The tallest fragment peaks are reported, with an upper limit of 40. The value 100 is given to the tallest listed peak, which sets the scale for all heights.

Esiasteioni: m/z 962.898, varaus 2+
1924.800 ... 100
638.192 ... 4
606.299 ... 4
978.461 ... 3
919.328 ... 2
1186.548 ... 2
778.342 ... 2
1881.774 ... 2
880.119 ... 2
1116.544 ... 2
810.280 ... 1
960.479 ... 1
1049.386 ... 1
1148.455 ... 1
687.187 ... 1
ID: TC(+57.02)TC(+57.02)DTAHTVGDGLTC(+57.02)R
Conf.: probable
Chemical formula: C73H121N25O30S3
Calculated mass: 1923.7873 Da
Matched intensity: 14%
Bonds covered: 6 of 16
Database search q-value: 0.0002
Species: Homo sapiens
Matched peaks: y5 = 606.299, y7 = 778.342, y9 = 978.461, y11 = 1186.548, b5 = 638.192, b7 = 810.280

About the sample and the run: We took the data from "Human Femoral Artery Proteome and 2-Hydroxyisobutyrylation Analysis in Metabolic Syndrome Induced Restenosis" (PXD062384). Source species: Homo sapiens. The peptides result from digestion with trypsin. Acquisition was done on timsTOF Pro. Processing: isotope clusters collapsed and converted to charge 1; other peaks left as measured.